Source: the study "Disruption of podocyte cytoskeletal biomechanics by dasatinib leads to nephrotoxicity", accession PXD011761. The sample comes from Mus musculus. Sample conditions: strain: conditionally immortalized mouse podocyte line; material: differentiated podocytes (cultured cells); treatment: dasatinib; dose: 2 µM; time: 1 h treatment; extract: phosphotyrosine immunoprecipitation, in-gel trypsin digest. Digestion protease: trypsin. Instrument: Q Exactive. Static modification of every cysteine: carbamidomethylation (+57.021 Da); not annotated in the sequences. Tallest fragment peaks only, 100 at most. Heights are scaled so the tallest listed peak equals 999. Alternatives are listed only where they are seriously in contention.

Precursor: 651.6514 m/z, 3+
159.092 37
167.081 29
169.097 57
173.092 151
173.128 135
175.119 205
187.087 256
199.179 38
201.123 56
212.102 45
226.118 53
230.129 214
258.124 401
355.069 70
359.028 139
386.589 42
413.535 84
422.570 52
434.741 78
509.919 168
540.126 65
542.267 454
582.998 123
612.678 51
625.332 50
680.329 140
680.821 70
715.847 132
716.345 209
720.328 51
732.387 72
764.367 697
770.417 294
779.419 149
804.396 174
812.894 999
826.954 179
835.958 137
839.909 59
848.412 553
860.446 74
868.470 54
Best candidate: AWAPPASSMADRSPQPQR (90%)
PTMs: none | Theoretical neutral mass: 1951.9323 Da | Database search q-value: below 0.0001 | Precursor neutral mass: 1951.932 Da | Residues whose order the peaks leave open: A1-W2, S7-D11, R12-S13, P14-Q17
Annotation: Imm-W 159.09, internal AP 169.10, y1 175.12, internal PQ 226.12, a2 230.13, b2 258.12, y7 2+ 434.74, y15 3+ 542.27, y5 625.33, y12 2+ 680.33, y13 2+ 715.85, y13 2+ isotope 716.35, y14 2+ 764.37, y15-NH3 2+ 804.40, y15 2+ 812.89, y16-NH3 2+ 839.91, y16 2+ 848.41, y7 868.47